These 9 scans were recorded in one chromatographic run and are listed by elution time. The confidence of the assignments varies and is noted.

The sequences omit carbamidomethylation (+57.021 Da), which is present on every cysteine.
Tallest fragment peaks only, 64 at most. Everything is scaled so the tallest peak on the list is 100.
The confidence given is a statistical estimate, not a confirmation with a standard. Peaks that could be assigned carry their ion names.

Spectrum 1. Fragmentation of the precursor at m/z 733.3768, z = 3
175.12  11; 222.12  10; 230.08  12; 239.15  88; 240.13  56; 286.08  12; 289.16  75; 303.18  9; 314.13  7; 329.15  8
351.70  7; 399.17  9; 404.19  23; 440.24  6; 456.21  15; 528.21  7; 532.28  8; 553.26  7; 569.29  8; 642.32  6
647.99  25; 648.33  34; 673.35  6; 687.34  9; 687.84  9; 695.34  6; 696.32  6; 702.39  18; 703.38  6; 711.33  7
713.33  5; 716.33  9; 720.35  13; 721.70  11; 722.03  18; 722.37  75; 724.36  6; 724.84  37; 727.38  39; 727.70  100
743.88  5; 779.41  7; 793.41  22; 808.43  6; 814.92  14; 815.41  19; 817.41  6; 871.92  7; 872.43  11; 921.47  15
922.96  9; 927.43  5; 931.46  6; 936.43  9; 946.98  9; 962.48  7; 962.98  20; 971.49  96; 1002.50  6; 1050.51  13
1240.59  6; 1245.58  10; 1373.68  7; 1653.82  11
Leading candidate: no confident match
Measured neutral mass: 2197.109 Da

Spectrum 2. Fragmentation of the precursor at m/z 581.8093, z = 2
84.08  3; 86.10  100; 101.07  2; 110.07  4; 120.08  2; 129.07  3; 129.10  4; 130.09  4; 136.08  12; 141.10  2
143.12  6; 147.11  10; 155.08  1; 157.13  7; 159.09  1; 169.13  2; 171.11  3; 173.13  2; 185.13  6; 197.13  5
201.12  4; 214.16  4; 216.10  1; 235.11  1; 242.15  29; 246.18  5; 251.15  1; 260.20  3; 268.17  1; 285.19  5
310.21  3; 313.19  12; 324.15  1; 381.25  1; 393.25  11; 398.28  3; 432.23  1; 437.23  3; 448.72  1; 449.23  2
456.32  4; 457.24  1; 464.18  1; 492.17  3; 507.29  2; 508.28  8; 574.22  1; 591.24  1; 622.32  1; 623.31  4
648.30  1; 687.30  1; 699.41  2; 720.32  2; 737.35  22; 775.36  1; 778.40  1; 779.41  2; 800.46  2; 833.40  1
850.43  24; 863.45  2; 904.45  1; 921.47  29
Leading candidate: unidentified
Measured neutral mass: 1161.604 Da

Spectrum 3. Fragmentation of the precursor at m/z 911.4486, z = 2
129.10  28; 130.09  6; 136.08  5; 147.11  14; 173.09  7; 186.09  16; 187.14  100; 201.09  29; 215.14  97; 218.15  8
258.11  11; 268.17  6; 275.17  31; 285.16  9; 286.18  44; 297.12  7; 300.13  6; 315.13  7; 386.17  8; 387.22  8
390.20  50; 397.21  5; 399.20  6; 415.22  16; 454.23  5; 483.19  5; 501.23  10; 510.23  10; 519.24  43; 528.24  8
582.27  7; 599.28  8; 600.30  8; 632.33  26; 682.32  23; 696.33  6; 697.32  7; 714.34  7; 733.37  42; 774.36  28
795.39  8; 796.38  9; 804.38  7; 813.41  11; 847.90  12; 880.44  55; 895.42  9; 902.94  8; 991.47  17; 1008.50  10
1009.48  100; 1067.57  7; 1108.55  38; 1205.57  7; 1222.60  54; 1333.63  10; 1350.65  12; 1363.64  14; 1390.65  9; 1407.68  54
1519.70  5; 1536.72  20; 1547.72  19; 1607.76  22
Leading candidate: no peptide assigned
Measured neutral mass: 1820.883 Da

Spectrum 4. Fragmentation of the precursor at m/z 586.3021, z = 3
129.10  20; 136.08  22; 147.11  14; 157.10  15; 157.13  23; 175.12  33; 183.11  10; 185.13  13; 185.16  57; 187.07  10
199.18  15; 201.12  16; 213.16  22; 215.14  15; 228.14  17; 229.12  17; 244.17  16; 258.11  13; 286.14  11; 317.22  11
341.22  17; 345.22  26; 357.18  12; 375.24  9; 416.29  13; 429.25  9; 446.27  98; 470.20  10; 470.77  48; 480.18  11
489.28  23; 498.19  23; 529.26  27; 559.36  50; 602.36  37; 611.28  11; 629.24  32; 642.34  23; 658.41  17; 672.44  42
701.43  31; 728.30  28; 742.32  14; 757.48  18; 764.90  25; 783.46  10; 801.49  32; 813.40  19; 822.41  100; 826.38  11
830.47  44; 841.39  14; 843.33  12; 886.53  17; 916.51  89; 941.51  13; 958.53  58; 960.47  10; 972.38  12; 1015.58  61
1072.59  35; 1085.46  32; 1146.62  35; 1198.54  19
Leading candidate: no reliable match
Measured neutral mass: 1755.884 Da
Several fragments fit a peptide of similar m/z: LVQEVINSLR [z=2] - y(1) 175.12, b(2) 213.16, b(3) 341.22, y(3) 375.24, y(4) 489.28, y(5) 602.36, y(6) 701.43, y(7) 830.47, y(8) 958.53

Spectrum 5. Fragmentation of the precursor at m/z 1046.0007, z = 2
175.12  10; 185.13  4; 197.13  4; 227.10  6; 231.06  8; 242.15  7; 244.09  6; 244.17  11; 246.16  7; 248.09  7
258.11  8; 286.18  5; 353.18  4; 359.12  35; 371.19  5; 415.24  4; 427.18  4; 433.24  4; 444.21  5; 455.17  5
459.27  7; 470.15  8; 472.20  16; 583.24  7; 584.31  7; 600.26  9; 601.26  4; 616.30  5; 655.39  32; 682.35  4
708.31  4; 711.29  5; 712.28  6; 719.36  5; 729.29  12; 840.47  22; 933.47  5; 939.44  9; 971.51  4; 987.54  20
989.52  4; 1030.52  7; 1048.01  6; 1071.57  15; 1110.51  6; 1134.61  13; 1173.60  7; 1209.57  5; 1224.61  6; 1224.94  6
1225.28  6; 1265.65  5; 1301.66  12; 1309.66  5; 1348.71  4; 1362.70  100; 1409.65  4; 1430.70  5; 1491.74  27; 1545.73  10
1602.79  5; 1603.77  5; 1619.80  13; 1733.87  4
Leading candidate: no reliable match
Measured neutral mass: 2089.987 Da

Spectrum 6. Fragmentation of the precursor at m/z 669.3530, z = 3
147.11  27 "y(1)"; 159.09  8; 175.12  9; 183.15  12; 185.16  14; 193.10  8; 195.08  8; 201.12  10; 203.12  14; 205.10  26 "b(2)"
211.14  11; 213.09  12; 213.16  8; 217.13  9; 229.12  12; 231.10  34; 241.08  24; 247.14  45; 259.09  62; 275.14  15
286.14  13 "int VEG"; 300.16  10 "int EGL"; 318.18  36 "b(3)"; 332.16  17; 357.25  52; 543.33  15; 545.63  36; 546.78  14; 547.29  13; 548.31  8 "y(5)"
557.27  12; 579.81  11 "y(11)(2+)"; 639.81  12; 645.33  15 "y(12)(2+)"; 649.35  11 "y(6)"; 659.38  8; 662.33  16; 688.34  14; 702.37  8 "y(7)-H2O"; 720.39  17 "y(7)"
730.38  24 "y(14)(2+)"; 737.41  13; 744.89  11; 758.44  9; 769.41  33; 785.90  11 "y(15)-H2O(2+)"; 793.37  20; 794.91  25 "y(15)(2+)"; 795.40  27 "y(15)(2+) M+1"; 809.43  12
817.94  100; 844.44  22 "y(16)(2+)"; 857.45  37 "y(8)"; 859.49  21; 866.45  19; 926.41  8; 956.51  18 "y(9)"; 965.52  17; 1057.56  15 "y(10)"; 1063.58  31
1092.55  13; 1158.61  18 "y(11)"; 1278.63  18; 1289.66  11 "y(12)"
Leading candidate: FGIVEGLMTTVHATTATQK at M+1 (probable)
Calculated mass: 2004.0350 Da; Measured neutral mass: 2005.037 Da (M+1 peak); Order not fixed by the main ion series: F1-G2, G6-L7, T15-Q18

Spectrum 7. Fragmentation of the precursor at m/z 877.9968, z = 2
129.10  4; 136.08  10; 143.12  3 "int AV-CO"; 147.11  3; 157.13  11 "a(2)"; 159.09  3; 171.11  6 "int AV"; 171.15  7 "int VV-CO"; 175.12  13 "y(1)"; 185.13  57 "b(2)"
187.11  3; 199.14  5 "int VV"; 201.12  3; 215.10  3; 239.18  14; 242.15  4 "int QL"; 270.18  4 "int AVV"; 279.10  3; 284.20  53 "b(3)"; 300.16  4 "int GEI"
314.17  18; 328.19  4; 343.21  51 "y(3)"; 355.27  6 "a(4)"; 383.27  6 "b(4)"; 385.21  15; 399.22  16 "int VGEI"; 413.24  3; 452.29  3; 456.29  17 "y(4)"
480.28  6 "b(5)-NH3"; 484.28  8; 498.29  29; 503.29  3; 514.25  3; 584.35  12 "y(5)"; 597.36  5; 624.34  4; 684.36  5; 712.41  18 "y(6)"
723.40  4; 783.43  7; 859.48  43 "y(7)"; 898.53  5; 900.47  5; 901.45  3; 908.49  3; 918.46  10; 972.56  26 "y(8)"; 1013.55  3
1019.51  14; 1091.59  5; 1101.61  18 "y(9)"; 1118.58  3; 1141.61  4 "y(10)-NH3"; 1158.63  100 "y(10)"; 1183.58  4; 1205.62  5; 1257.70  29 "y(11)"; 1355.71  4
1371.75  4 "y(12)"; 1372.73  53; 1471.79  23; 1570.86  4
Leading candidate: IAVVNVGEIFQQLPAR at M+1 (probable)
Calculated mass: 1752.9887 Da; Measured neutral mass: 1753.979 Da (M+1 peak); Order not fixed by the main ion series: I1-A2, P14-A15

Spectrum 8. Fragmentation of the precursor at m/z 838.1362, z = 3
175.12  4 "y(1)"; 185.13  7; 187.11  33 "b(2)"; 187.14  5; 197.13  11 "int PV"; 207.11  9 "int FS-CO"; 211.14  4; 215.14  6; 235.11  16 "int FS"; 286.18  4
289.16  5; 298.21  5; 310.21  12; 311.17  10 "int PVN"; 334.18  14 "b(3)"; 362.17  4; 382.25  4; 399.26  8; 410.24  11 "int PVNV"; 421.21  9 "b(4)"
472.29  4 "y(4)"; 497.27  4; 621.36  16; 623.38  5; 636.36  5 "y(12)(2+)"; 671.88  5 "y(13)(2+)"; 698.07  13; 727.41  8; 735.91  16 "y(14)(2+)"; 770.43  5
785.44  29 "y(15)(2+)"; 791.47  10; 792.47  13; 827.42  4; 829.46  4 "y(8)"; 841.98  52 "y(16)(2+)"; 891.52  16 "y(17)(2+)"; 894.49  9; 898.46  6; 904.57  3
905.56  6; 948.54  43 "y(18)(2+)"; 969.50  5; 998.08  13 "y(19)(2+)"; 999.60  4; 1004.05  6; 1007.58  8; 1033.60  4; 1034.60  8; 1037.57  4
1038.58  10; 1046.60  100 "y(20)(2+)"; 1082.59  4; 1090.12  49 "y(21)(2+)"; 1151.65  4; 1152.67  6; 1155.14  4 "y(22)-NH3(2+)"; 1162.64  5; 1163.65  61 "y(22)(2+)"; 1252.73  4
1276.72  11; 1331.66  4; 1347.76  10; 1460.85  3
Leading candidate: SVFSPVNVIVQASLLESGGRPVTR (confident)
Calculated mass: 2511.3809 Da; Precursor error: +2.3 ppm; Protein: Alpha-2-macroglobulin (GPY51_03110, A0A6L9JFV4); Measured neutral mass: 2511.387 Da; Order not fixed by the main ion series: S1-V2, S13-E16, S17-R20, P21-T23

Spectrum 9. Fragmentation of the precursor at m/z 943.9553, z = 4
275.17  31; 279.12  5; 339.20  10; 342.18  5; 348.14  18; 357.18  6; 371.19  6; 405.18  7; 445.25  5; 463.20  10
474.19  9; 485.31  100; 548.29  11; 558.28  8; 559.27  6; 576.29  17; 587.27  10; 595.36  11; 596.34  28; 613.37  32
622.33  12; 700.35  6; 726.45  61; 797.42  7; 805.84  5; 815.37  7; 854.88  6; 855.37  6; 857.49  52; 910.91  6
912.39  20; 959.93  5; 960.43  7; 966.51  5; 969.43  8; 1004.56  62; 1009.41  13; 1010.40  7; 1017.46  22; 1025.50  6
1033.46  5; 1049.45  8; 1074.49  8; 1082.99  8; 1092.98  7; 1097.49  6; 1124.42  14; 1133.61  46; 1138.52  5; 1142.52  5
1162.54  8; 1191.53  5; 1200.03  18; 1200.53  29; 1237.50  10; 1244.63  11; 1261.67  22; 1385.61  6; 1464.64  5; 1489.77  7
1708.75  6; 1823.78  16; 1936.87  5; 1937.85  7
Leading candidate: none found
Measured neutral mass: 3771.792 Da

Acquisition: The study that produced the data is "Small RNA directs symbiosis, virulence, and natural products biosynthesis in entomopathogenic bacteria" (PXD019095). Species: Photorhabdus laumondii. The study examines how the Hfq-dependent small RNA ArcZ controls specialized metabolite production in entomopathogenic bacteria by base-pairing with the mRNA of the repressor HexA. Label-free proteomics of bacterial cell pellets was used alongside transcriptomics to describe the regulon. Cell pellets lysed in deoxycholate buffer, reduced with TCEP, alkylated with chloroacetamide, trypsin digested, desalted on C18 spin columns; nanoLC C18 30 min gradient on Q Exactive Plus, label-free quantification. The peptides come from proteins digested with trypsin.